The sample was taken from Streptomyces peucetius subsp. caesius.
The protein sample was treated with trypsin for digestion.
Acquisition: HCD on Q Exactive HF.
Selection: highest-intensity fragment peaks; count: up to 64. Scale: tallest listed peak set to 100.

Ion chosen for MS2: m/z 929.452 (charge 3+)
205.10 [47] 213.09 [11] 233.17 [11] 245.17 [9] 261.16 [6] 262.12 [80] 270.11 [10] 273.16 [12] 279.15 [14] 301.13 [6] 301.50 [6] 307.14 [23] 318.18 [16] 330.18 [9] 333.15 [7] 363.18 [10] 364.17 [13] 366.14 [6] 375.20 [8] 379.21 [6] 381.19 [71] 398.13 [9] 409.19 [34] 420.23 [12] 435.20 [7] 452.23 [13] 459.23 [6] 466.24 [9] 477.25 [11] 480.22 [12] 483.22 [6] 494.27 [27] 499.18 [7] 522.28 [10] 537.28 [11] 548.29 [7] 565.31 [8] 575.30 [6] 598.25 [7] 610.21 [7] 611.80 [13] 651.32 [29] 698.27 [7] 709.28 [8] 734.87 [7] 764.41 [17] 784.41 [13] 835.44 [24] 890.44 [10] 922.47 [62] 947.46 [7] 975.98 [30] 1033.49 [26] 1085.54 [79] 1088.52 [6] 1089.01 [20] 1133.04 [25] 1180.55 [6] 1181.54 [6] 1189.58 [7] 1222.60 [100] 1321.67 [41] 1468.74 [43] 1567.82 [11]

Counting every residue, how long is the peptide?
Length: 27 residues.

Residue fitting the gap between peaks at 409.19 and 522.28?
The difference is 113.09, which corresponds to leucine or isoleucine (L/I), residue mass 113.08.

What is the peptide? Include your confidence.
GFGFIAQDGGGPDVFVHYSAINASGFR (confidence 99%)

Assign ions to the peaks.
1222.60: y11
262.12: b3
1085.54: y10
381.19: a4
922.47: y9
205.10: b2
1468.74: y13
1321.67: y12
409.19: b4
975.98: y19++
651.32: y6
494.27: a5
1033.49: y20++
1133.04: y22++
835.44: y8
1089.01: y21-NH3++
764.41: y7
318.18: int. GFI
611.80: y11++
784.41: y14++
537.28: y5
1567.82: y14
213.09: int. PD
233.17: int. FI-CO
522.28: b5
890.44: y16++
270.11: int. GPD
466.24: y4
947.46: y18++
1189.58: y23++
734.87: y13++
1088.52: y21-H2O++
379.21: y3
261.16: int. FI
459.23: int. PDVF
575.30: b6-H2O
301.13: int. HY

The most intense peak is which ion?
m/z 1222.60, ion y11, the last 11 residues (HYSAINASGFR), charge 1+.

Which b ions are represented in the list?
b2, b3, b4 and b5.

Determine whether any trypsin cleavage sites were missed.
No.